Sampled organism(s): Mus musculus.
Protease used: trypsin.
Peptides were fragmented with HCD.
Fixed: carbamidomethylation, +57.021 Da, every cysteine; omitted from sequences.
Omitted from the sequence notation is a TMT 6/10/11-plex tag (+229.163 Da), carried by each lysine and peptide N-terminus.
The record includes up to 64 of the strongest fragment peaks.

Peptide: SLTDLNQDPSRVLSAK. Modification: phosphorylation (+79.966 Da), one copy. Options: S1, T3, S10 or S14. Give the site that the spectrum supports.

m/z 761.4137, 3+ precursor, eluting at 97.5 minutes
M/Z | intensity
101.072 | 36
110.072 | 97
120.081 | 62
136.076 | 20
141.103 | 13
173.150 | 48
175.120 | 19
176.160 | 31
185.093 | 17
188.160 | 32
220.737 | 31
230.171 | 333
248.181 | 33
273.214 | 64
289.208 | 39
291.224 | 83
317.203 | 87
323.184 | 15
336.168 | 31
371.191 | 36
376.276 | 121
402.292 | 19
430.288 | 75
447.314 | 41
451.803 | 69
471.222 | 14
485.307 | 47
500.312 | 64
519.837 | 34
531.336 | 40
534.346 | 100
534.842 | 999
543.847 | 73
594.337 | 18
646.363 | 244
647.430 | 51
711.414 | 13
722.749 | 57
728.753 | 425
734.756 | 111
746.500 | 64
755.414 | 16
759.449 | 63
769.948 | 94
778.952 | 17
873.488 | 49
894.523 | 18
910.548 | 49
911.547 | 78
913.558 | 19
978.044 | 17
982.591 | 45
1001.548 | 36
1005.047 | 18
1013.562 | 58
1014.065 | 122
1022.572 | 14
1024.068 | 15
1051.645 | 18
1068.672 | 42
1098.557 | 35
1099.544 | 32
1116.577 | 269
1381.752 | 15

Putting the modification on S10 matches y6++ at 451.803, y3 at 534.346 and y5 at 746.500; putting it on S14 does not. With the modification on S10 there is a fit to b4 at 646.363, b5 at 759.449 and b8 at 1116.577; with it on T3 there is not. Supporting ion data: b1 at 317.203, b4 at 646.363 and b8 at 1116.577. Fit: S10, not S1. The site is S10, that is, SLTDLNQDPS[+79.9663]RVLSAK.

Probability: 0.99
Annotation:
* 101.07 = imm Q
* 230.17 = tag ion
* 289.21 = a1
* 317.20 = b1
* 376.28 = y1
* 402.29 = a2
* 430.29 = b2
* 447.31 = y2
* 451.80 = y6++
* 471.22 = int(DLNQ)
* 531.34 = b3
* 534.35 = y3
* 534.84 = y8-H3PO4++
* 646.36 = b4
* 647.43 = y4
* 728.75 = parent-H3PO4+++
* 746.50 = y5
* 755.41 = parent-H2O+++
* 759.45 = b5
* 769.95 = y12-H3PO4++
* 873.49 = b6
* 1001.55 = b7
* 1068.67 = y8-H3PO4
* 1098.56 = b8-H2O
* 1099.54 = b8-NH3
* 1116.58 = b8